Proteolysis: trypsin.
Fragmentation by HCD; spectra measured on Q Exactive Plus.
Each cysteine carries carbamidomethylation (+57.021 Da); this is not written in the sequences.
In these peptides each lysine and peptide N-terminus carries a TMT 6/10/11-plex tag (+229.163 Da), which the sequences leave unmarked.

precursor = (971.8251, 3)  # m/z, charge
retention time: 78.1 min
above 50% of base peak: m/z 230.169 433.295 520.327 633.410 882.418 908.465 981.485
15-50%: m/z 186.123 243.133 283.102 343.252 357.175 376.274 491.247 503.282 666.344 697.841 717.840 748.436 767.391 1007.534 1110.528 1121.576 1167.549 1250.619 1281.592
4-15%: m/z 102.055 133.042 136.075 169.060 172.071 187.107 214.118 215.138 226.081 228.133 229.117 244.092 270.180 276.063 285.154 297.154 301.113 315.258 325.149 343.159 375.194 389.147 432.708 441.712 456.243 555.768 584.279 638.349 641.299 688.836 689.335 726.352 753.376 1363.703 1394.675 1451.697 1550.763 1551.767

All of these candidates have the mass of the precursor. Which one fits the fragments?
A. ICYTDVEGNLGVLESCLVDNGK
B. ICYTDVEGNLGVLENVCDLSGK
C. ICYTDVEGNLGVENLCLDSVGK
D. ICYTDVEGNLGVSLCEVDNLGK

Result: B, ICYTDVEGNLGVLENVCDLSGK. Matches among the b and y ions: 17 for A, 22 for B, 16 for C and 15 for D.

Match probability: 99%
Labelled peaks:
| m/z | ion |
|---|---|
| 102.055 | E immonium |
| 133.042 | C(cam) immonium |
| 136.075 | Y immonium |
| 172.071 | int GN |
| 186.123 | int NV-28 |
| 214.118 | int NV |
| 215.138 | int LE-28 |
| 226.081 | int EN-18 |
| 228.133 | int NL |
| 229.117 | int VE |
| 230.169 | intact tag |
| 243.133 | int LE |
| 244.092 | int EN |
| 270.180 | int LGV |
| 276.063 | int CD |
| 283.102 | int EGN-18 |
| 285.154 | int GNL |
| 301.113 | int EGN |
| 315.258 | a1 |
| 325.149 | int ENV-18 |
| 343.159 | int ENV |
| 343.252 | b1 |
| 357.175 | int LEN |
| 376.274 | y1 |
| 389.147 | int CDL |
| 433.295 | y2 |
| 456.243 | int VLEN |
| 503.282 | b2 |
| 520.327 | y3 |
| 633.410 | y4 |
| 638.349 | a3 |
| 666.344 | b3 |
| 748.436 | y5 |
| 767.391 | b4 |
| 882.418 | b5 |
| 908.465 | y6 |
| 981.485 | b6 |
| 1007.534 | y7 |
| 1110.528 | b7 |
| 1121.576 | y8 |
| 1167.549 | b8 |
| 1250.619 | y9 |
| 1281.592 | b9 |
| 1363.703 | y10 |
| 1394.675 | b10 |
| 1451.697 | b11 |
| 1550.763 | b12 |
| 1551.767 | b12 M+1 |